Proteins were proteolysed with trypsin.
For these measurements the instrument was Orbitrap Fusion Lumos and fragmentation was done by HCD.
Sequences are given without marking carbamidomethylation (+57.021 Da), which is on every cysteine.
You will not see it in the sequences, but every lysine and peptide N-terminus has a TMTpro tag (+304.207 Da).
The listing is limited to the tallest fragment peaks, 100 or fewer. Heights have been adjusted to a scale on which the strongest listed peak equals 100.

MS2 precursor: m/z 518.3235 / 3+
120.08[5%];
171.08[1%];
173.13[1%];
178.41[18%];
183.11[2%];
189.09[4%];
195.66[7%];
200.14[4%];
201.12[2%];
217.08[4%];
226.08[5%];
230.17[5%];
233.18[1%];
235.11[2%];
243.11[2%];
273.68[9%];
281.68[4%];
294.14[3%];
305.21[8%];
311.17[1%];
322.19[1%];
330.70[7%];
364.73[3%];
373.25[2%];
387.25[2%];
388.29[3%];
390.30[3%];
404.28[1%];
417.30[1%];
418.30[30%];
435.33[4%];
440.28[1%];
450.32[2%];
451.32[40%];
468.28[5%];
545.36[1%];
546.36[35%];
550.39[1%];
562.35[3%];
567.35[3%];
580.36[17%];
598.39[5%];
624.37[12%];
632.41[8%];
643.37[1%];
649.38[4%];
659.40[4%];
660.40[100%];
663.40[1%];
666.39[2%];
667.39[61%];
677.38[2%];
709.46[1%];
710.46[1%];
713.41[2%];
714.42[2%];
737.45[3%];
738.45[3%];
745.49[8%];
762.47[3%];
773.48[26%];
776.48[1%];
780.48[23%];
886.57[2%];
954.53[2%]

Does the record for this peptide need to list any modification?
No modification to report.

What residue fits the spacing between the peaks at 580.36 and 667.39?
The spacing comes out at 87.03. That corresponds to serine (S), residue mass 87.03.

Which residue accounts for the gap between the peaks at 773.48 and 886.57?
The separation is 113.09, consistent with leucine or isoleucine (L/I) at residue mass 113.08.

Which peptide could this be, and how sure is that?
IQNILSEK
Match probability: 99%
Other candidates: none

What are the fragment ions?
{"451.32": "y1", "580.36": "y2", "667.39": "y3", "780.48": "y4", "418.30": "b1", "546.36": "b2", "660.40": "b3", "773.48": "b4", "886.57": "b5", "562.35": "y2-H2O", "281.68": "y2-H2O++", "649.38": "y3-H2O", "762.47": "y4-H2O", "643.37": "b3-NH3", "390.30": "a1", "632.41": "a3", "745.49": "a4", "173.13": "int LS-CO", "183.11": "int LS-H2O", "189.09": "int SE-CO", "201.12": "int LS", "217.08": "int SE", "243.11": "int QN", "305.21": "cleaved tag"}

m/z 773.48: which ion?
The signal at m/z 773.48 corresponds to b4, namely the first 4 residues (IQNI), charge 1+.

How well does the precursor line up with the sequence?
The calculated m/z equals 518.3233; accordingly, the error equals +0.3 ppm.

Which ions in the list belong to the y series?
y1, y2, y3 and y4.